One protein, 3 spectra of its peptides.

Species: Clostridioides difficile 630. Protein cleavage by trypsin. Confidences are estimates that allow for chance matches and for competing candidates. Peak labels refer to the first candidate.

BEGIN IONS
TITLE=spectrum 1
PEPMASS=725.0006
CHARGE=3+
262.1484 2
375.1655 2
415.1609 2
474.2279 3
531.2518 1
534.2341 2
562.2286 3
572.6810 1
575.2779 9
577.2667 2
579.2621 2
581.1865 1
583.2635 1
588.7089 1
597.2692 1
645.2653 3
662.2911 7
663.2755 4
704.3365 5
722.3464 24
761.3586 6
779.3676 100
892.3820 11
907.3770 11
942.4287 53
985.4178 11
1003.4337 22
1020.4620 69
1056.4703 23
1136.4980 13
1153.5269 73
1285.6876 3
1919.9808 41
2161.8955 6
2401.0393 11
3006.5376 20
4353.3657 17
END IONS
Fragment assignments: 262.1484 (y2), 474.2279 (y4), 575.2779 (y5), 722.3464 (y6), 779.3676 (y7), 942.4287 (y8), 1056.4703 (y9), 1153.5269 (y10), 577.2667 (y10²⁺), 907.3770 (b7), 1020.4620 (b8), 704.3365 (y6-H2O), 761.3586 (y7-H2O), 1136.4980 (y10-NH3), 1003.4337 (b8-NH3), 375.1655 (internal PNY)
Candidate: YKENNEEIPNYGFTPDSR
Confidence in the match: very strong, 99%

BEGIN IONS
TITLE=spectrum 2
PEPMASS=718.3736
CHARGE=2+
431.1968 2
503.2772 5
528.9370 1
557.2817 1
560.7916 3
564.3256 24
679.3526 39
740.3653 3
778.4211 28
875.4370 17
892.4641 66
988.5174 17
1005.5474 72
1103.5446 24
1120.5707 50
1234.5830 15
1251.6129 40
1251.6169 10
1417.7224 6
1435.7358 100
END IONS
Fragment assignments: 564.3256 (y4), 679.3526 (y5), 778.4211 (y6), 892.4641 (y7), 1005.5474 (y8), 503.2772 (y8²⁺), 1120.5707 (y9), 560.7916 (y9²⁺), 1251.6169 (y10), 431.1968 (b4), 875.4370 (y7-NH3), 988.5174 (y8-NH3), 1103.5446 (y9-NH3), 1234.5830 (y10-NH3), 740.3653 (b7-NH3), 1435.7358 (precursor)
Candidate: ALMDLNVDFNKR
Confidence in the match: very strong, 99%

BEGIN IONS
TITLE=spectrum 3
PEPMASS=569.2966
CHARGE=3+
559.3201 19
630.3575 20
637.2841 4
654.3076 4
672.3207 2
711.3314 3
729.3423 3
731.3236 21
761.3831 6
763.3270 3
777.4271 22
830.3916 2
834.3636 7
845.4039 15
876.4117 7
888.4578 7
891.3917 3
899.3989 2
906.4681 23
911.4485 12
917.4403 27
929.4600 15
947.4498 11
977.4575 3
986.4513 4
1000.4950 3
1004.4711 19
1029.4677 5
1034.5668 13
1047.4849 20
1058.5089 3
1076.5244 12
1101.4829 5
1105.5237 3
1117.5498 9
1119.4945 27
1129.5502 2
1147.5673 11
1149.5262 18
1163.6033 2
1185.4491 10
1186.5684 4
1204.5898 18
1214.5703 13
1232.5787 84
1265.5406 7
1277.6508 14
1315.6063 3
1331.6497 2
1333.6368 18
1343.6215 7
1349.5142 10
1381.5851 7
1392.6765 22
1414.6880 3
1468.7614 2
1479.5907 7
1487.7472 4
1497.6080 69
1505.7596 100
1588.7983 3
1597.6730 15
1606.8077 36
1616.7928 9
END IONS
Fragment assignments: 559.3201 (y5), 630.3575 (y6), 777.4271 (y7), 906.4681 (y8), 1034.5668 (y9), 1163.6033 (y10), 1277.6508 (y11), 1392.6765 (y12), 1505.7596 (y13), 1606.8077 (y14), 672.3207 (b6), 929.4600 (b8), 1076.5244 (b9), 1147.5673 (b10), 1204.5898 (b11), 888.4578 (y8-H2O), 1487.7472 (y13-H2O), 1588.7983 (y14-H2O), 654.3076 (b6-H2O), 911.4485 (b8-H2O), 1058.5089 (b9-H2O), 1129.5502 (b10-H2O), 1186.5684 (b11-H2O), 1414.6880 (b13-H2O)
Candidate: VTIDNEKEFAGIDVR
Confidence in the match: very strong, 99%

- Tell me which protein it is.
  Peptidase, M20A family (CD630_19720, Q187T4).

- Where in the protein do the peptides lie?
  ALMDLNVDFNKR (132-143), YKENNEEIPNYGFTPDSR (162-179), VTIDNEKEFAGIDVR (316-330).

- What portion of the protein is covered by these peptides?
  10% of the protein: 45 of 448 residues.